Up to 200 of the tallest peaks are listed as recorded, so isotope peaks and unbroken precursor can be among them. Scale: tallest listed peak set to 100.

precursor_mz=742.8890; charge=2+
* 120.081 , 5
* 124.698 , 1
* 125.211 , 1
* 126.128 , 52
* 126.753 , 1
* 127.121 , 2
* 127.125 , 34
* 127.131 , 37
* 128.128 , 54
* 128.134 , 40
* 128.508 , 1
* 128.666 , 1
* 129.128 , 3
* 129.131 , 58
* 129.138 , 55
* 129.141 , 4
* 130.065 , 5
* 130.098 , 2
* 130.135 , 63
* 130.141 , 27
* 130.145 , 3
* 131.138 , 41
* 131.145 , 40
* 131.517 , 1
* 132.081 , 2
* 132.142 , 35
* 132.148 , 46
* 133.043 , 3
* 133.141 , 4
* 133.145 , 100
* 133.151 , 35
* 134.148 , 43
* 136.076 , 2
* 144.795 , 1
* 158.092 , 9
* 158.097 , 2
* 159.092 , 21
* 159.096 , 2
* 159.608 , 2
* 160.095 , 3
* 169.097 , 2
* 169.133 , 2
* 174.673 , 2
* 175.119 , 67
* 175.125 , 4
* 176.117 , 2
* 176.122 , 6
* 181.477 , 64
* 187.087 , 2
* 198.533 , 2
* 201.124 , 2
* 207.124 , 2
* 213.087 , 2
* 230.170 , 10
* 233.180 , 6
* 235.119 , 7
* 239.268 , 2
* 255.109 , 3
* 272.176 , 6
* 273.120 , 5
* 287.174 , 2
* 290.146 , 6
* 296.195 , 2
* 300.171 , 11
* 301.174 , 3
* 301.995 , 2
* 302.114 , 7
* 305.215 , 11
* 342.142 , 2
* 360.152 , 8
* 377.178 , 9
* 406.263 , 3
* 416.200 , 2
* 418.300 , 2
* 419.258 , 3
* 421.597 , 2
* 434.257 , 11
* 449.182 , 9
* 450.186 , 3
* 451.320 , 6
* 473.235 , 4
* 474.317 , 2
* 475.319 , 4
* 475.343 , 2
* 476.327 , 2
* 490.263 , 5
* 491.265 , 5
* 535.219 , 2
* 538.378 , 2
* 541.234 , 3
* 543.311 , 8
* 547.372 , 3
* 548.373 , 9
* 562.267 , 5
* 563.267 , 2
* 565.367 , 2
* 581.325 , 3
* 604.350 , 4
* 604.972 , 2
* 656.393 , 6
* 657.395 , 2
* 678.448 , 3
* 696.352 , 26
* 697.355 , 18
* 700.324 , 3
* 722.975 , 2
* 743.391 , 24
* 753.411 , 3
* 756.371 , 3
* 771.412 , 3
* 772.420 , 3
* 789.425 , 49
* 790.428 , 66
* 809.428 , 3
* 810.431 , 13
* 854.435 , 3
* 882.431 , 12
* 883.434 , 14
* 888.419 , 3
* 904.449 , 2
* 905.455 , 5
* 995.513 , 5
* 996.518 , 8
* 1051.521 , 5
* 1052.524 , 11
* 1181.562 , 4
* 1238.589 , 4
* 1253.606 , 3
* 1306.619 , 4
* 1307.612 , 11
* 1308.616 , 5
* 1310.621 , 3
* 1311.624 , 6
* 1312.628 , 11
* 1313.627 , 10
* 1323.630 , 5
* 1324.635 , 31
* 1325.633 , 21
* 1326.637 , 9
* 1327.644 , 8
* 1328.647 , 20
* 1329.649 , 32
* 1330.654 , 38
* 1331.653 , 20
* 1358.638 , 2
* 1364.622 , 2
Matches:
#1 [TMTpro]-EFDWLISDR [99%]
Modified residues: a TMTpro tag on the N-terminus | Elemental formula: C62[13C]7H102N14[15N]2O20 | Monoisotopic mass: 1483.7632 Da | Error: +0.2 ppm | Backbone bonds with an ion: 8 of 8 | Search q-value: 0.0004
Fragment matches: 120.081 (imm F); 126.128 (tag reporter); 127.121 (tag reporter); 127.125 (tag reporter); 127.131 (tag reporter); 128.128 (tag reporter); 128.134 (tag reporter); 129.128 (tag reporter); 129.131 (tag reporter); 129.138 (tag reporter); 129.141 (tag reporter); 130.135 (tag reporter); 130.141 (tag reporter); 130.145 (tag reporter); 131.138 (tag reporter); 131.145 (tag reporter); 132.142 (tag reporter); 132.148 (tag reporter); 133.141 (tag reporter); 133.145 (tag reporter); 133.151 (tag reporter); 134.148 (tag reporter); 158.092 (y1-17); 159.092 (imm W); 159.096 (y1-17 M+1); 160.095 (imm W M+1); 175.119 (y1); 176.122 (y1 M+1); 273.120 (y2-17); 290.146 (y2); 305.215 (intact tag); 360.152 (y3-17); 377.178 (y3); 406.263 (a1); 434.257 (b1); 449.182 (int FDW); 450.186 (int FDW M+1); 473.235 (y4-17); 490.263 (y4); 562.267 (int FDWL); 563.267 (int FDWL M+1); 581.325 (b2); 696.352 (b3); 697.355 (b3 M+1); 771.412 (y6-18); 772.420 (y6-18 M+1); 789.425 (y6); 854.435 (a4); 882.431 (b4); 883.434 (b4 M+1); 904.449 (y7); 995.513 (b5); 1051.521 (y8)

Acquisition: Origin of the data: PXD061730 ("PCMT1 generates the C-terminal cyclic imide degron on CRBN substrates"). Organisms in this study: Homo sapiens and Mus musculus. Sample conditions: run type: fraction series; material: hippocampus; tmt channels: wild type and Crbn knockout mice (4 each); fraction: 7. The proteins had been digested by trypsin. How were the spectra acquired? On Orbitrap Eclipse, using HCD.